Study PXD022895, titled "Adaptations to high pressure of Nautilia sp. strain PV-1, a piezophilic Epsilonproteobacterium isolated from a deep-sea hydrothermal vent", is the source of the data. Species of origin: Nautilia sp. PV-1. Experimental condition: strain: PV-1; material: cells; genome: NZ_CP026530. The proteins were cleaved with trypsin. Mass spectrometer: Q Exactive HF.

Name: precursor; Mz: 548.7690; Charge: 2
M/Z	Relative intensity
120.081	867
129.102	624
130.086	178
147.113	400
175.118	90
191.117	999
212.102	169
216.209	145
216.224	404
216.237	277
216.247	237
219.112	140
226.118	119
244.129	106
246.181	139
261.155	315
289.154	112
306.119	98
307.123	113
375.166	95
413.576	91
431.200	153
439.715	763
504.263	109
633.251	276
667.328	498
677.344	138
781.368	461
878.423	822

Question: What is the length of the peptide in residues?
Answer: It has 9 residues.

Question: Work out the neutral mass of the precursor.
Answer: In daltons, 1095.523, from (m/z − 1.00728) × 2.

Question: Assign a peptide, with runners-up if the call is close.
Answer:
- AFPNYEEVK (confidence 99%)

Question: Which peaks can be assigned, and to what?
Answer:
imm F 120.081
y1-H2O 129.102
y1-NH3 130.086
y1 147.113
a2 191.117
int. PN 212.102
b2 219.112
y2 246.181
int. PNY 375.166
y7-NH3^2 431.200
y7^2 439.715
y4 504.263
int. PNYEE 633.251
y5 667.328
y6 781.368
y7 878.423

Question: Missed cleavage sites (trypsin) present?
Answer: The peptide contains none.

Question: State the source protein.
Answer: 7-alpha-hydroxysteroid dehydrogenase (NAMH_0962, B9L9Q6, Nautilia profundicola), residues 200 to 208.